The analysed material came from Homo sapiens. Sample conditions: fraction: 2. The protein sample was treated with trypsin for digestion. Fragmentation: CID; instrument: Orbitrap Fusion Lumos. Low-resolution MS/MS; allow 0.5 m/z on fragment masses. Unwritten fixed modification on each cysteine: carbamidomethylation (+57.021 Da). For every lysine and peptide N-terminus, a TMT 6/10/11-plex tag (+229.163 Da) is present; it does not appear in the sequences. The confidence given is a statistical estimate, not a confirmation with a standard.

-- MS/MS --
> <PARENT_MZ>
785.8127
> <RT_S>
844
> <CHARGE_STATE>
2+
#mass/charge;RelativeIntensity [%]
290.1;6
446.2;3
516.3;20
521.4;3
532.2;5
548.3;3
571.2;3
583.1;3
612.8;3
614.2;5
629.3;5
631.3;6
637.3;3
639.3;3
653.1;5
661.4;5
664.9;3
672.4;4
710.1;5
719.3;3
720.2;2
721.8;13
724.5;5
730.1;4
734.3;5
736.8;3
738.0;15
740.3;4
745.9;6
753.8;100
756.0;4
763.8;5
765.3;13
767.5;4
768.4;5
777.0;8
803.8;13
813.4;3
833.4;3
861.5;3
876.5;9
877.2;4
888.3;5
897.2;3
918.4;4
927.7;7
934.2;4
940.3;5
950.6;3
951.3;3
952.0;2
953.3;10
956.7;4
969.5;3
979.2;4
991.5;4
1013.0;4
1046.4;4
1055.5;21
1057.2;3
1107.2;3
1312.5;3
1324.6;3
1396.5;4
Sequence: M[Oxidation]EGM[Oxidation]DDDPEDR
Probability correct: 0.99
Modifications: oxidation on M1 and oxidation on M4
Chemical formula: C57[13C]4H96N15[15N]O28S2
Monoisotopic mass: 1569.6126 Da
Bonds covered: 4 of 10
Protein match: Tight junction protein 2 (TJP2, Q9UDY2)
Organism: Homo sapiens
Precursor neutral mass: 1569.611 Da
Assignments:
1055.5  b7
516.3  y4
777.0  p-H2O 2+
631.3  y5
290.1  y2
940.3  b6
614.2  y5-NH3
1396.5  b10